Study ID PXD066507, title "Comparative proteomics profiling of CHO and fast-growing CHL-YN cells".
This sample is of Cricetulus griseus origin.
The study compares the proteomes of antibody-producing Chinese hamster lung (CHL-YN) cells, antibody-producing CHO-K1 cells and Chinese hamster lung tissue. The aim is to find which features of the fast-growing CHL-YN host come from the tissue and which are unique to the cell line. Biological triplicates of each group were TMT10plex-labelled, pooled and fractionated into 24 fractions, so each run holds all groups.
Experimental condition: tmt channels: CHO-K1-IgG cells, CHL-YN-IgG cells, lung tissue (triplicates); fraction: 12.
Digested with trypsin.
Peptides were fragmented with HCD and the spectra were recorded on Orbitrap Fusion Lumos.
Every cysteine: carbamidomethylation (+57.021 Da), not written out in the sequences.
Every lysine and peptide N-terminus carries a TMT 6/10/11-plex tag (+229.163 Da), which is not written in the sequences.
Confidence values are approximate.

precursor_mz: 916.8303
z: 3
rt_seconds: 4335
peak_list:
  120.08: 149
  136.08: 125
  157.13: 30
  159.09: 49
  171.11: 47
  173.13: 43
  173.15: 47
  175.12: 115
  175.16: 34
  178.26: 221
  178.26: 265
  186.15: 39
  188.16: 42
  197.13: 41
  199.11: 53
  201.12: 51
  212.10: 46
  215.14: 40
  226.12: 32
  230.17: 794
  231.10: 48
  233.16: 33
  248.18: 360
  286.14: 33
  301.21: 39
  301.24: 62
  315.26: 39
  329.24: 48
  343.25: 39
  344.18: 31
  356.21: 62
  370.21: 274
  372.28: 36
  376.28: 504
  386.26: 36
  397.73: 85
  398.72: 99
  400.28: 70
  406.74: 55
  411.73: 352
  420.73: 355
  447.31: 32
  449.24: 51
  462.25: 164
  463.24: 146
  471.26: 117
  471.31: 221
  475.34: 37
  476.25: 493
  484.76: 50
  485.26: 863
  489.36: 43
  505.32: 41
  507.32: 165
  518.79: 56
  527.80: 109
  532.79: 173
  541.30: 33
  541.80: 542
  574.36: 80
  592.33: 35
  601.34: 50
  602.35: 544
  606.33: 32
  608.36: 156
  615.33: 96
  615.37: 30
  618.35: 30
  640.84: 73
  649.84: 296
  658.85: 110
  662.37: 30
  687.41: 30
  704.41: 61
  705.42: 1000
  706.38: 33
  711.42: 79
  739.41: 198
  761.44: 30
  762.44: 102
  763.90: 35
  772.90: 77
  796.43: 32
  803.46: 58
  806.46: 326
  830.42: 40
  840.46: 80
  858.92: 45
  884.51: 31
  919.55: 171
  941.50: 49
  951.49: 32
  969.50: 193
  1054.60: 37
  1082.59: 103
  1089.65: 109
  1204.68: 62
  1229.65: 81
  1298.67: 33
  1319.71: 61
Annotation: 120.08 [Imm-F]; 171.11 [internal GL]; 173.13 [internal SI-CO]; 197.13 [internal LT-H2O]; 199.11 [internal TP]; 201.12 [internal SI]; 215.14 [internal LT]; 230.17 [whole tag]; 231.10 [internal TE]; 286.14 [internal N[Deamidated]GL]; 344.18 [internal TEL]; 370.21 [b5++]; 372.28 [a2]; 376.28 [y1]; 400.28 [b2]; 411.73 [b6-H2O++]; 420.73 [b6++]; 471.31 [b3]; 476.25 [b7-H2O++]; 485.26 [b7++]; 507.32 [y2]; 532.79 [b8-H2O++]; 541.80 [b8++]; 574.36 [a4]; 602.35 [b4]; 606.33 [b9-H2O++]; 608.36 [y3]; 615.33 [b9++]; 649.84 [b10-H2O++]; 658.85 [b10++]; 687.41 [y4-H2O]; 705.42 [y4]; 706.38 [b11-H2O++]; 711.42 [a5]; 739.41 [b5]; 763.90 [b12-H2O++]; 772.90 [b12++]; 806.46 [y5]; 830.42 [b13++]; 840.46 [b6]; 858.92 [b14++]; 919.55 [y6]; 941.50 [a7]; 951.49 [b7-H2O]; 969.50 [b7]; 1054.60 [a8]; 1082.59 [b8]; 1089.65 [y8]; 1204.68 [y9]; 1229.65 [b9]; 1298.67 [b10-H2O]; 1319.71 [y10]
Sequence: GIAMHTELFSIDN[Deamidated]GLLTPTMK (near certain, 99%)
Mods: deamidation on N13; Theoretical neutral mass: 2747.4644 Da; Backbone bonds with an ion: 19 of 20; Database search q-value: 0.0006; Observed mass: 2747.469 Da; Stretches of unproven order: G1-I2